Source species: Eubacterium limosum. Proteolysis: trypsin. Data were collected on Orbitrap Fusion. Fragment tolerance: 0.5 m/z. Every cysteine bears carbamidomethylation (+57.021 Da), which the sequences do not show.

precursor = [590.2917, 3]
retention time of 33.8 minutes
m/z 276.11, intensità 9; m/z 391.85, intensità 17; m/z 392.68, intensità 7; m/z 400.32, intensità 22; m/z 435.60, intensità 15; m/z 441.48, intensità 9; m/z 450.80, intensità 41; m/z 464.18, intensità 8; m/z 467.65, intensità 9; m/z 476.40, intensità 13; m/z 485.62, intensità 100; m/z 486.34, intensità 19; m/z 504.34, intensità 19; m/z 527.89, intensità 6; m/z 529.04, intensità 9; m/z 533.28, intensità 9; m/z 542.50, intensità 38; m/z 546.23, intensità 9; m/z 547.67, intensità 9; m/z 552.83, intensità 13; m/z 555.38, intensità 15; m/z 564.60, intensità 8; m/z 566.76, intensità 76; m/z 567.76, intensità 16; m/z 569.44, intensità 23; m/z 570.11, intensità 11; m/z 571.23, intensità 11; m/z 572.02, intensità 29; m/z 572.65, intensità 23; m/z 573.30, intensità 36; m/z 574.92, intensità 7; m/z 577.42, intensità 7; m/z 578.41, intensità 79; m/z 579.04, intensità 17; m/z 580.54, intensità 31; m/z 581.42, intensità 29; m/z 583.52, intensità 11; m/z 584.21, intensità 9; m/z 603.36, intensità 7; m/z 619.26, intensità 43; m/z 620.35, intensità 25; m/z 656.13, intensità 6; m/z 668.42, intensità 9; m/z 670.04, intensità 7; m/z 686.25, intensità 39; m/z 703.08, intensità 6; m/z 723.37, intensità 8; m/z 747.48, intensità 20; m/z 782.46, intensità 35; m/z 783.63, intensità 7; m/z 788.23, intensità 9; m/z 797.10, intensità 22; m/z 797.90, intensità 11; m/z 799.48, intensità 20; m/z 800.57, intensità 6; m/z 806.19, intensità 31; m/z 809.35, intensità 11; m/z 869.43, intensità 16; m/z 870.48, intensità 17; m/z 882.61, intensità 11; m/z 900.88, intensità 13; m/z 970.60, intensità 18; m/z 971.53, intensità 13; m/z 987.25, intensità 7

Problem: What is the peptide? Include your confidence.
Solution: SADADIIITSYDDITR (almost certain)

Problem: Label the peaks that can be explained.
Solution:
y2 276.11
y4 504.34
y5 619.26
y6 782.46
y7 869.43
y8 970.60
y9²⁺ 542.50
y14²⁺ 806.19
b6 573.30
b7 686.25
b8 799.48
b8²⁺ 400.32
b9²⁺ 450.80
b14²⁺ 747.48
b7-H2O 668.42
b11-H2O²⁺ 566.76
y8²⁺ or b10-H2O²⁺ 485.62
y6 M+1 783.63
b8 M+1 800.57
y8 M+1 971.53

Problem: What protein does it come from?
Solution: 2-hydroxyacid dehydrogenase (PTZ04_10520, A0ABT5US62), residues 44 to 59 (not unique: other genes encoding it, 1).

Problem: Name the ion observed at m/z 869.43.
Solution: m/z 869.43 is y7: the last 7 residues (SYDDITR), charge 1+.

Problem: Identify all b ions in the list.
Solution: b6, b7, b8, b9 and b14.